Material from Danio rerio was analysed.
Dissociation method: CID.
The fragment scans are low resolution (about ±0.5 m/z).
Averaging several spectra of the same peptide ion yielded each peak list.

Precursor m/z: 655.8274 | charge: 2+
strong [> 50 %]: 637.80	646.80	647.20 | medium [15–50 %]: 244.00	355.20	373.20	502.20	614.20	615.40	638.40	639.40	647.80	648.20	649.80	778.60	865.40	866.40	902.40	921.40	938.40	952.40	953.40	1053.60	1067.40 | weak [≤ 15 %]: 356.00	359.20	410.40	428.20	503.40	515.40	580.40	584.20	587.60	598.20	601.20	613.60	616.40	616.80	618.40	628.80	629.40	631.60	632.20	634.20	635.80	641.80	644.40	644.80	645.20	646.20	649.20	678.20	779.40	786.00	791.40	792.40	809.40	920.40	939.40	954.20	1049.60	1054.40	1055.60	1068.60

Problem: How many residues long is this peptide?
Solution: Length: 12 residues.

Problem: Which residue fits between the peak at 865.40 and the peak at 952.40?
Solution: The observed gap, 87.00, agrees with the residue mass of serine (S), 87.03.

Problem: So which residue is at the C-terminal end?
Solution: K = lysine.

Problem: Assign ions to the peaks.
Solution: y2 244.00, y3 373.20, y4 502.20, y5 615.40, y7 865.40, y8 952.40, y9 1053.60, b4 359.20, b8 809.40, b9 938.40, b10 1067.40, y3-H2O 355.20, b5-H2O 428.20, b7-H2O 678.20, b8-H2O 791.40, b9-H2O 920.40, p-H2O++ 646.80, y4 M+1 503.40, y7 M+1 866.40, b9 M+1 939.40, y8 M+1 953.40, y9 M+1 1054.40, b10 M+1 1068.60

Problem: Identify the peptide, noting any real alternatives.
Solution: GSLTSSYLEEPK
Confidence: very strong